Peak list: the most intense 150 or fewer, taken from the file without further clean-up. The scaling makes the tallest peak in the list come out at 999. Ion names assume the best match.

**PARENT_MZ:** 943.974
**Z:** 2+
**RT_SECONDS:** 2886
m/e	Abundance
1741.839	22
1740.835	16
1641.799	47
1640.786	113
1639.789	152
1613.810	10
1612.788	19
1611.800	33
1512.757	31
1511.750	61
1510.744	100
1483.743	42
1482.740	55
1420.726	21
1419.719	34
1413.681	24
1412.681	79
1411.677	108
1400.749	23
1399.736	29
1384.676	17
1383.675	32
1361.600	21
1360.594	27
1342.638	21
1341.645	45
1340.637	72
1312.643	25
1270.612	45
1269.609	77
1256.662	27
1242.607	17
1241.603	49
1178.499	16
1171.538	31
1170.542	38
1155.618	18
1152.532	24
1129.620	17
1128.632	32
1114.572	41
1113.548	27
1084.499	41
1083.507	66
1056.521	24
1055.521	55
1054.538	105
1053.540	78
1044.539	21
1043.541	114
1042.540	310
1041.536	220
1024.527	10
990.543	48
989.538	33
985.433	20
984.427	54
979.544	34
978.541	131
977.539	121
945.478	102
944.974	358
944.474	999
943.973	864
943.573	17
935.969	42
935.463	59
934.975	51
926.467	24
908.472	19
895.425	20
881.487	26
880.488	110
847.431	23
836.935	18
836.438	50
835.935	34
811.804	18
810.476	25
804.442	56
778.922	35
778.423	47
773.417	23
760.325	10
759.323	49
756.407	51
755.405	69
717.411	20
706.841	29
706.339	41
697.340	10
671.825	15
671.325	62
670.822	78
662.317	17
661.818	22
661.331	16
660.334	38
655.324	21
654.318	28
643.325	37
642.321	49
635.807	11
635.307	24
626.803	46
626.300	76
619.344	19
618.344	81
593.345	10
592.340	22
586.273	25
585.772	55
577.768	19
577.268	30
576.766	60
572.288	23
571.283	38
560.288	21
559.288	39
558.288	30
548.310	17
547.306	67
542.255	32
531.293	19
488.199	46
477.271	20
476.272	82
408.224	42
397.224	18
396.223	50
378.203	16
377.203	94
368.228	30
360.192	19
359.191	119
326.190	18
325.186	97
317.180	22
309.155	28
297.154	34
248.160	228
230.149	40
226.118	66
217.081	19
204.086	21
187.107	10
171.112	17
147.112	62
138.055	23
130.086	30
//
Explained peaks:
147.11 y1
248.16 y2
377.20 y3
476.27 y4
547.31 y5
618.34 y6
717.41 y7
804.44 y8
1128.63 y11
1399.74 y14
778.42 y15^2
835.94 y16^2
217.08 b2
759.32 b7
984.43 b9
1083.51 b10
542.26 b10^2
1170.54 b11
585.77 b11^2
1269.61 b12
635.31 b12^2
1340.64 b13
670.82 b13^2
1411.68 b14
706.34 b14^2
1510.74 b15
1639.79 b16
1740.84 b17
130.09 y1-NH3
230.15 y2-H2O
359.19 y3-H2O
1152.53 b11-H2O
576.77 b11-H2O^2
626.30 b12-H2O^2
661.82 b13-H2O^2
697.34 b14-H2O^2
1241.60 a12
1312.64 a13
1383.68 a14
1611.80 a16
934.98 precursor-H2O^2
935.46 precursor-NH3^2
943.97 precursor^2
171.11 internal VA
187.11 internal VS
226.12 internal PQ
325.19 internal PQV
326.19 internal PQV iso1
360.19 y3-H2O iso1
378.20 y3 iso1
477.27 y4 iso1
548.31 y5 iso1
577.27 b11-H2O^2 iso1
577.77 b11-H2O^2 iso2
586.27 b11^2 iso1
619.34 y6 iso1
626.80 b12-H2O^2 iso1
635.81 b12^2 iso1
662.32 b13-H2O^2 iso1
671.33 b13^2 iso1
671.83 b13^2 iso2
706.84 b14^2 iso1
760.33 b7 iso1
778.92 y15^2 iso1
836.44 y16^2 iso1
836.94 y16^2 iso2
935.97 precursor-NH3^2 iso1
944.47 precursor^2 iso1
944.97 precursor^2 iso2
945.48 precursor^2 iso3
985.43 b9 iso1
1171.54 b11 iso1
1242.61 a12 iso1
1270.61 b12 iso1
1341.65 b13 iso1
1342.64 b13 iso2
1384.68 a14 iso1
1400.75 y14 iso1
1412.68 b14 iso1
1413.68 b14 iso2
1511.75 b15 iso1
1512.76 b15 iso2
1640.79 b16 iso1
1641.80 b16 iso2
1741.84 b17 iso1
Peptide: SEDRPSSPQVSVAAVETK
Match confidence: very strong, 99%
Alternatives: none
Mods: none | Formula: C78H131N23O31 | Matched intensity: 68% | Bond coverage: 13 of 17 | Precursor neutral mass: 1885.933 Da | Residues the ladder does not order: S1-E2, P5-S7, P8-Q9

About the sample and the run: The sample derives from Mus musculus. The study asks how the histone methyltransferase DOT1L promotes transcription of pericentromeric major satellite repeats in mouse embryonic stem cells and embryos. A co-immunoprecipitation of HA-tagged DOT1L from embryonic stem cells was analysed by mass spectrometry to identify interacting proteins such as the chromatin remodeler SMARCA5. The sample: material: embryonic stem cells. Proteolysis was carried out with trypsin. The mass spectrometer was Q Exactive Plus.